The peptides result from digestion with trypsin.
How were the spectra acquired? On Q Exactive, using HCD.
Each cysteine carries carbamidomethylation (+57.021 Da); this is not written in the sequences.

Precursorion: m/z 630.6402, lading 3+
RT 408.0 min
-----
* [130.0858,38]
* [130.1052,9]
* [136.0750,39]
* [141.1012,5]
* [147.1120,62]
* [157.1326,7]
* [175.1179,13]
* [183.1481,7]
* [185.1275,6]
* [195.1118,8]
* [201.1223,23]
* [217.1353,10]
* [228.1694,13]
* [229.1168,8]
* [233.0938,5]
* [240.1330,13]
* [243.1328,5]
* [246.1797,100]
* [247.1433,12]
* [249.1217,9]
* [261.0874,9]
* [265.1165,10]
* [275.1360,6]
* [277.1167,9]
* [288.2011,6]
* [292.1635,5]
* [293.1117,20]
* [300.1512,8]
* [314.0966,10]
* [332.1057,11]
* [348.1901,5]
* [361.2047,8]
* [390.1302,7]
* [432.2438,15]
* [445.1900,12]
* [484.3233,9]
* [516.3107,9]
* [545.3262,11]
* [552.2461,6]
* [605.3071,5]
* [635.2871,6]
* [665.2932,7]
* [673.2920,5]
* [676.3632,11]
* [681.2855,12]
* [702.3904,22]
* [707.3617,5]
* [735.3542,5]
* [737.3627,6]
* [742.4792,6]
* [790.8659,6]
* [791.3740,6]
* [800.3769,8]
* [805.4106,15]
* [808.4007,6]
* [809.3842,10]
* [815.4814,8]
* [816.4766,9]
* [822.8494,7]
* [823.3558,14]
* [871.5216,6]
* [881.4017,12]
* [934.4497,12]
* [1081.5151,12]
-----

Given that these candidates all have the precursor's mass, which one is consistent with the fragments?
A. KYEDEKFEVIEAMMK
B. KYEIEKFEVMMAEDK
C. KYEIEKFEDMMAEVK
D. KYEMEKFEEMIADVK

D
A count of matched b and y ions gives 4 for A, 5 for B, 6 for C and 17 for D.

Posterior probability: 99%
Annotation: 130.0858 y1-NH3, 136.0750 imm(Y), 147.1120 y1, 157.1326 internal IA-CO, 185.1275 internal IA, 228.1694 y2-H2O, 233.0938 internal EM-CO, 246.1797 y2, 249.1217 internal FE-CO, 261.0874 internal EM, 265.1165 internal YE-CO, 275.1360 b2-NH3, 277.1167 internal FE, 292.1635 b2, 293.1117 internal YE, 300.1512 internal IAD, 361.2047 y3, 390.1302 internal EME, 432.2438 y4, 545.3262 y5, 552.2461 b4, 605.3071 y10++, 673.2920 b10++, 676.3632 y6, 681.2855 b5, 735.3542 y12++, 790.8659 y13-H2O++, 791.3740 b6-H2O, 805.4106 y7, 809.3842 b6, 881.4017 y14++, 934.4497 y8, 1081.5151 y9